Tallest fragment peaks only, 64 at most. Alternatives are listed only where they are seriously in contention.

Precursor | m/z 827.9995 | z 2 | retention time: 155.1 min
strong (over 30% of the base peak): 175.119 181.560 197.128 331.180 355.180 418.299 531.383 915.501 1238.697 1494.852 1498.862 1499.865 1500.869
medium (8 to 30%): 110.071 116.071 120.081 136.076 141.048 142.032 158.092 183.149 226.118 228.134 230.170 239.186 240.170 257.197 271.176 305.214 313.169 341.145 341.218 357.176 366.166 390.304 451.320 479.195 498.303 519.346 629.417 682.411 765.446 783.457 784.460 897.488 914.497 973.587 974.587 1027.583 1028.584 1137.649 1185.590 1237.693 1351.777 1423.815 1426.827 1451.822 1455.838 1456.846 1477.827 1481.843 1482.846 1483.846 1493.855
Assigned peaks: y1 175.12, b1 418.30, b5 iso1 915.50, whole tag 305.21, b5 914.50, a1 390.30, b4 783.46, b4-H2O 765.45, y4-NH3 498.30, y1-NH3 158.09, imm Y 136.08, int. ILN 341.22, int. TYT 366.17, y10 1237.69, y2-NH3 271.18, b3 682.41, y8 973.59, b2 519.35, b6 1027.58
Candidates:
1. (tmtpro)-LTYTMILNLLR [secure]
Modified residues: a TMTpro tag on the N-terminus; Elemental formula: C70[13C]7H132N16[15N]2O19S; Theoretical neutral mass: 1653.9812 Da; Bond coverage: 7 of 10; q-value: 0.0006; Protein: Superkiller complex protein 2 (SKIC2, Q15477); Location: 746-756; Measured neutral mass: 1653.984 Da

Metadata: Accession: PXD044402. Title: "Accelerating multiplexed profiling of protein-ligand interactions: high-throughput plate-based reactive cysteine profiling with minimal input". This sample is of Homo sapiens origin. Recorded for this sample: strain: HEK293T; material: cell lysate; extract: DBIA-labelled cysteine peptides, streptavidin enrichment. Proteins were subjected to digestion with trypsin. The peptide ions were fragmented by HCD; the mass spectrometer was Orbitrap Eclipse.